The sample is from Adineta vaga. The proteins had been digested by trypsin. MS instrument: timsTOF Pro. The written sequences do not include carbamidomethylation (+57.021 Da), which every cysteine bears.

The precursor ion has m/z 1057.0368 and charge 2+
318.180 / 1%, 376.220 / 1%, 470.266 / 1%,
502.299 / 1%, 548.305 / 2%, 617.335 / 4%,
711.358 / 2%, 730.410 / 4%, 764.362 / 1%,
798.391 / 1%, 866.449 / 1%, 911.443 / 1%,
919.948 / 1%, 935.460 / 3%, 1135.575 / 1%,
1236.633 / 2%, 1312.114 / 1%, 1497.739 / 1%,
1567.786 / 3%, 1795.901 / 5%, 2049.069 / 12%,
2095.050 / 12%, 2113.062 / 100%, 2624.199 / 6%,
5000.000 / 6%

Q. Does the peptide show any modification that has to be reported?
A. Yes: oxidation on M8.

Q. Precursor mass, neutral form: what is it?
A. M = (m/z − 1.00728) × 2 = 2112.059 Da.

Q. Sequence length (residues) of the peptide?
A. Number of residues: 19.

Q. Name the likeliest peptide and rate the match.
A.
#1 FGIVEALM[+15.9949]TTVHSYTATQK (0.99)

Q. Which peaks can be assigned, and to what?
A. [(318.180, "b3"), (376.220, "y3"), (548.305, "y5"), (617.335, "b6"), (711.358, "y6"), (730.410, "b7"), (798.391, "y7"), (919.948, "b17^2"), (935.460, "y8"), (1135.575, "y10"), (1236.633, "y11"), (1567.786, "y14"), (1795.901, "y16"), (2113.062, "prec")]